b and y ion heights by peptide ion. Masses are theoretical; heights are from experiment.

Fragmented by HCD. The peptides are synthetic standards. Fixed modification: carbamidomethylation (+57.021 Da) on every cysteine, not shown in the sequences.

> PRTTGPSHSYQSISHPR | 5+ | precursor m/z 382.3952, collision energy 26
127.584 3 b2++
136.589 3 y2++
175.119 16 y1
178.108 4 b3++
205.119 8 y3++
228.632 6 b4++
248.635 13 y4++
254.161 26 b2
257.143 5 b5++
272.172 100 y2
278.812 8 b8+++
305.177 5 y5++
305.669 3 b6++
307.823 4 b9+++
348.693 12 y6++
349.185 7 b7++
355.209 7 b3
404.535 6 y10+++
404.863 8 b11+++
409.231 31 y3
412.722 5 y7++
417.714 11 b8++
433.546 7 y11+++
433.874 7 b12+++
456.257 6 b4
461.230 18 b9++
465.897 15 y12+++
484.904 12 y13+++
494.254 7 y8++
496.263 99 y4
500.579 3 b14+++
513.278 23 b5
537.770 11 y9++
542.762 12 b10++
552.269 1 y15+++
606.299 6 y10++
606.791 26 b11++
609.347 16 y5
649.815 5 y11++
650.307 19 b12++
696.379 32 y6
697.363 18 b7
698.342 6 y12++
726.853 3 y13++
824.437 6 y7
987.501 1 y8
1074.533 3 y9

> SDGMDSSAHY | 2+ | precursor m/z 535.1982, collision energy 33
182.081 10 y1
203.066 59 b2
260.088 73 b3
319.140 69 y2
390.177 14 y3
477.209 15 y4
506.155 3 b5
564.241 40 y5
679.268 100 y6
810.309 18 y7
867.330 63 y8
982.357 6 y9

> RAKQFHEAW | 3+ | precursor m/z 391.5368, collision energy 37
178.624 2 b3++
205.097 53 y1
228.146 22 b2
242.653 4 b4++
276.134 7 y2
316.187 3 b5++
356.240 28 b3
384.717 100 b6++
449.238 23 b7++
484.299 14 b4
484.757 9 b8++
542.236 1 y4
631.367 15 b5
768.426 5 b6

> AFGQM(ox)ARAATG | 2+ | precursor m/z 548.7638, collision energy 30
177.087 37 y2
219.113 43 b2
248.124 2 y3
276.134 9 b3
347.171 1 y7++
389.687 6 b7++
404.193 4 b4
411.200 13 y8++
425.205 20 b8++
439.711 8 y9++
460.724 8 b9++
475.262 13 y5
511.248 6 b10++
513.245 22 y10++
546.299 25 y6
551.228 3 b5
693.335 40 y7
778.366 4 b7
821.393 12 y8
849.404 7 b8
878.415 100 y9
920.441 23 b9
1025.483 2 y10

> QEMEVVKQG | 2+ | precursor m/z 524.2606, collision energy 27
204.098 57 y2
258.108 47 b2
332.193 100 y3
389.149 13 b3
395.710 17 y7++
431.261 97 y4
460.231 13 y8++
518.192 10 b4
530.330 70 y5
617.260 13 b5
659.372 50 y6
716.328 17 b6
790.413 63 y7
919.455 10 y8

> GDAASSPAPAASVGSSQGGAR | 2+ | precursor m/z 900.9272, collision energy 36
173.056 5 b2
175.119 8 y1
244.093 40 b3
246.156 1 y2
303.178 3 y3
315.130 9 b4
360.199 8 y4
402.162 5 b5
488.258 5 y5
489.194 4 b6
572.789 18 y13++
575.290 9 y6
586.247 1 b7
608.307 1 y14++
656.834 1 y15++
662.322 9 y7
719.343 49 y8
818.411 20 y9
905.444 41 y10
976.481 30 y11
1047.518 15 y12
1144.571 100 y13
1215.608 14 y14
1312.660 80 y15
1399.692 13 y16
1486.724 8 y17

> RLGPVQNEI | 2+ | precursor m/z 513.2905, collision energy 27
132.102 23 y1
212.637 3 b4++
261.145 4 y2
262.171 5 b5++
270.192 12 b2
326.200 10 b6++
327.214 16 b3
375.187 6 y3
383.222 19 b7++
424.267 3 b4
447.743 48 b8++
503.246 4 y4
523.335 96 b5
651.394 100 b6
699.367 1 y6
756.389 2 y7
765.437 57 b7
894.479 55 b8